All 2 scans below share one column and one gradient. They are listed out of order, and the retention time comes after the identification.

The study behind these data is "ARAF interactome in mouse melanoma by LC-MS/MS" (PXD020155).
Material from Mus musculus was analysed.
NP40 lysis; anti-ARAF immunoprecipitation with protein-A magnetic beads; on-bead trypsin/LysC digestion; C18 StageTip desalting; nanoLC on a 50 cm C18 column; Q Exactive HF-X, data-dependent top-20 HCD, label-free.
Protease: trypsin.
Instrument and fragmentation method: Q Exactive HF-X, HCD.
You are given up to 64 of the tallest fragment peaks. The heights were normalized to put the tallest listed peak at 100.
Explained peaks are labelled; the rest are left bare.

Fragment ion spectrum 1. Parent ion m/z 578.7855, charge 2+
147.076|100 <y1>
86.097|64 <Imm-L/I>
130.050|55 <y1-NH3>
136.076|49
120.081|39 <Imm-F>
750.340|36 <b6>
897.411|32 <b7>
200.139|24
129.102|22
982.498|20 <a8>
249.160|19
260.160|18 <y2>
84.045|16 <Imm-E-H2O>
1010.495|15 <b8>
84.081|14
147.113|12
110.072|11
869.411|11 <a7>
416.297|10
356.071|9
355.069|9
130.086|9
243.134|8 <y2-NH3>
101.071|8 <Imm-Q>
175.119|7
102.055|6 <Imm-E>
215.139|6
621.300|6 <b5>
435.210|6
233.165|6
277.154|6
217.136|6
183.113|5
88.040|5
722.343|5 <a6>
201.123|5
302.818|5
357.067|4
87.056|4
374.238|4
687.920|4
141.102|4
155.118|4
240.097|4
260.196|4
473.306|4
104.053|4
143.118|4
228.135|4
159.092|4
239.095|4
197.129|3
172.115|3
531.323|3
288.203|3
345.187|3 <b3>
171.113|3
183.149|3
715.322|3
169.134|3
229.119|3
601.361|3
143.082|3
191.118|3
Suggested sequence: STRFEEFLQ
Confidence in the match: secure
Lower-ranked matches: none close
Recorded at 59.2 min

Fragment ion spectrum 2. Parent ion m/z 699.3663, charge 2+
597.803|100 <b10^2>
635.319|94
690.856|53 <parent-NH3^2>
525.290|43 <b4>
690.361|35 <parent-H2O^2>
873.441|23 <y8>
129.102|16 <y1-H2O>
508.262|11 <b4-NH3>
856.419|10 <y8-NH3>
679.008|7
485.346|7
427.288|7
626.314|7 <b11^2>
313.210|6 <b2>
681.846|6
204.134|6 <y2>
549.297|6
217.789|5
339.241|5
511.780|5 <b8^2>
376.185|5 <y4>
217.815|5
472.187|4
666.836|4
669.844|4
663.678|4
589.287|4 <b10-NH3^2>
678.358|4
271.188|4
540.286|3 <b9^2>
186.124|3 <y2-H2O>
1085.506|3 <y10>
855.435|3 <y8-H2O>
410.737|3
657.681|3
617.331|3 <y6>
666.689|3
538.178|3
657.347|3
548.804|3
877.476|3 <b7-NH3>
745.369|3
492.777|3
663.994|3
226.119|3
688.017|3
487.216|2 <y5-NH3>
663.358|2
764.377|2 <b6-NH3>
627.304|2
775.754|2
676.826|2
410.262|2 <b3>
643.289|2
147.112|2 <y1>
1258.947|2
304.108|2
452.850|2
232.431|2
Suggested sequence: RRPDQQLQGDGK
Confidence in the match: secure
Lower-ranked matches: none close
Recorded at 18.0 min